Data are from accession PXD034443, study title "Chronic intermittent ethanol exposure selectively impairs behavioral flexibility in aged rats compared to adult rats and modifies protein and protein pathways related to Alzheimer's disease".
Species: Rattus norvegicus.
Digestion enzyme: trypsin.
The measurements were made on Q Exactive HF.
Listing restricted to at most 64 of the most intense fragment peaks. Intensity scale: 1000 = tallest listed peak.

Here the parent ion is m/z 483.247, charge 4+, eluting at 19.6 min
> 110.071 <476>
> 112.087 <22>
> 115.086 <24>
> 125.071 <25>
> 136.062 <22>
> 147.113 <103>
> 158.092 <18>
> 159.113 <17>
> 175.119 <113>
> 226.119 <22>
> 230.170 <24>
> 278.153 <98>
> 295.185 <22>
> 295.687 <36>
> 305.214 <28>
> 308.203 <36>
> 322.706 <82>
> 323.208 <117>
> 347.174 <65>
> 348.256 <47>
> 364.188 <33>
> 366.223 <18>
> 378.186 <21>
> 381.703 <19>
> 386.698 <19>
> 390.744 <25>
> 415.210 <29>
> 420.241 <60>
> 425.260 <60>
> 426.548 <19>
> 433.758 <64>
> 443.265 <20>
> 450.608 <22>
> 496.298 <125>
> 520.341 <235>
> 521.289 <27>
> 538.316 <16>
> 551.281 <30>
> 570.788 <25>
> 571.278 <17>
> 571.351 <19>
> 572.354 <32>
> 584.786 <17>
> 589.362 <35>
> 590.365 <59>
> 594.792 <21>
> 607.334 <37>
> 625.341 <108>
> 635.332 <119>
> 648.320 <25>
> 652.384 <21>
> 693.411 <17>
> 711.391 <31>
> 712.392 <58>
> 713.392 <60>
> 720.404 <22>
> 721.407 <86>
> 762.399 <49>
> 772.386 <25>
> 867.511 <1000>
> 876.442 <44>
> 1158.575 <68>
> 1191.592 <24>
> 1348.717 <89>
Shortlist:
1. [TMTpro]-DTNHGPQNHEAHLR: secure
Modifications: a TMTpro tag on the N-terminus; Monoisotopic mass: 1928.9526 Da; Bonds covered: 11 of 13; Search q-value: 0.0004; Neutral mass: 1928.959 Da
Annotated peaks: 110.071: H immonium; 112.087: R-NH3 immonium; 158.092: y1-NH3; 175.119: y1; 305.214: whole tag; 378.186: b4-NH3++; 381.703: y6++; 386.698: b4++; 415.210: b5++; 420.241: b1; 425.260: y3; 496.298: y4; 521.289: b2; 551.281: y9++; 570.788: y10-H2O++; 571.278: y10-NH3++; 584.786: b8++; 607.334: a3; 625.341: y5; 635.332: b3; 648.320: y11++; 762.399: y6; 772.386: b4; 876.442: y7; 1158.575: y10